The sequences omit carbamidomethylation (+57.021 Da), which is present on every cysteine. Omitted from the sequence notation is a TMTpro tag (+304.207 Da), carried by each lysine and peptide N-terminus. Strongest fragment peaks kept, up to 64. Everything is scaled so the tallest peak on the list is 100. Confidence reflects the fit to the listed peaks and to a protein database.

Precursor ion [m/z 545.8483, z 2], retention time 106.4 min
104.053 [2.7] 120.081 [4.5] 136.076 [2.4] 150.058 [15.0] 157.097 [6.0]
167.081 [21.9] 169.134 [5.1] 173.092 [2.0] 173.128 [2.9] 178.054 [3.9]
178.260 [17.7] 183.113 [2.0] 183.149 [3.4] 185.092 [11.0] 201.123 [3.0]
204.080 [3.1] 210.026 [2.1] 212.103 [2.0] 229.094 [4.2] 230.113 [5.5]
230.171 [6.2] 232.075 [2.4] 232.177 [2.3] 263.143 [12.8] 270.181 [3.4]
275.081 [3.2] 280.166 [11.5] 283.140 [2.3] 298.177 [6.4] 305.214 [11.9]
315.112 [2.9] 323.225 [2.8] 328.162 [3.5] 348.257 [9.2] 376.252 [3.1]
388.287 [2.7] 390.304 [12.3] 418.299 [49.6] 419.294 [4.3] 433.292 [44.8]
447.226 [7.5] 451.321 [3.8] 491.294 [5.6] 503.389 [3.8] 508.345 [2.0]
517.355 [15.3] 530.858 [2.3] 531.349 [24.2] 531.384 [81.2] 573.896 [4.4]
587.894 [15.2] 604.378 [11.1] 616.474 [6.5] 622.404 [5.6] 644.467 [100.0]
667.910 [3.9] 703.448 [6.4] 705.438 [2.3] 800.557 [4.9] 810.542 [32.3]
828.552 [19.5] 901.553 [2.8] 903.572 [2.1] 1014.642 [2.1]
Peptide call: IILPSLM [60%]; or IIIPSLM [30%]
Measured neutral mass: 1089.682 Da
Ion assignments under the best match: b3 at 644.47, b2 at 531.38, b1 at 418.30, b5-18 at 810.54, internal-PS-18 at 167.08, b5 at 828.55, y1 at 150.06, y2 at 263.14, a1 at 390.30, whole tag at 305.21, internal-LPS-18 at 280.17, internal-PS at 185.09, y4 at 447.23, a3 at 616.47, internal-LPS at 298.18, internal-PS-28 at 157.10, a5 at 800.56, a2 at 503.39, internal-SL at 201.12, internal-SL-28 at 173.13, imm M at 104.05, internal-SL-18 at 183.11

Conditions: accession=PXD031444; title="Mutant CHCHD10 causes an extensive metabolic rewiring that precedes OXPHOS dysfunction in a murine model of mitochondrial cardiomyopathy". Organism: Mus musculus. Proteolysis was carried out with trypsin. For these measurements the instrument was Orbitrap Fusion Lumos and fragmentation was done by HCD.